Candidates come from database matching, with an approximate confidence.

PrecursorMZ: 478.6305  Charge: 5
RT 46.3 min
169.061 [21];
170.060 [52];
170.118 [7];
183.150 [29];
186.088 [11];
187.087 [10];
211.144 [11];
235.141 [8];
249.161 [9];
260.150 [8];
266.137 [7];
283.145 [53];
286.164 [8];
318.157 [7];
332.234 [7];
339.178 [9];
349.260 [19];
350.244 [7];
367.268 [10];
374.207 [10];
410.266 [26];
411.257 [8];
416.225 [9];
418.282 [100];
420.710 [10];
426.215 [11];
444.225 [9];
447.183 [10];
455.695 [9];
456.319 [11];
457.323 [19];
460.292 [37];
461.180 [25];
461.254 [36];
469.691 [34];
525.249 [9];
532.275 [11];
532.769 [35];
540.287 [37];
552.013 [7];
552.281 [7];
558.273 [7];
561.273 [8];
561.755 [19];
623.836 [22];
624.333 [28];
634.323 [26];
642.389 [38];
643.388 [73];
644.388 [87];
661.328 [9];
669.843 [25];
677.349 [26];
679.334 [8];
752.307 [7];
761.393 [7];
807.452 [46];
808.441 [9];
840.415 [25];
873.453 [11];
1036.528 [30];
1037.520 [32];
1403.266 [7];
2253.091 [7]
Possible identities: {"WC[Carbamidomethyl]AM[Oxidation]HVHIAWQIYHHQQK": "strong"}
Modified residues: carbamidomethylation on C2 and oxidation on M4
Elemental formula: C109H153N33O25S2
Monoisotopic mass: 2388.1157 Da
Mass error: +0.2 ppm
Explained intensity: 19%
Protein: Autism susceptibility gene 2 protein (AUTS2, Q8WXX7)
Location: 649-666
Neutral mass: 2388.116 Da
Peak annotations: 540.29 (y4), 532.77 (y8-NH3++), 469.69 (b7++), 677.35 (y5), 634.32 (y9++), 840.42 (y6), 669.84 (y10++), 561.76 (b9++), 420.71 (y6++), 339.18 (y5++), 661.33 (y10-NH3++)

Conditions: The sample originates from Homo sapiens. Sample conditions: strain: U2OS; extract: His10-SUMO-2 conjugate purification (denaturing). Peptides were produced with trypsin as the protease. The data were collected using HCD fragmentation.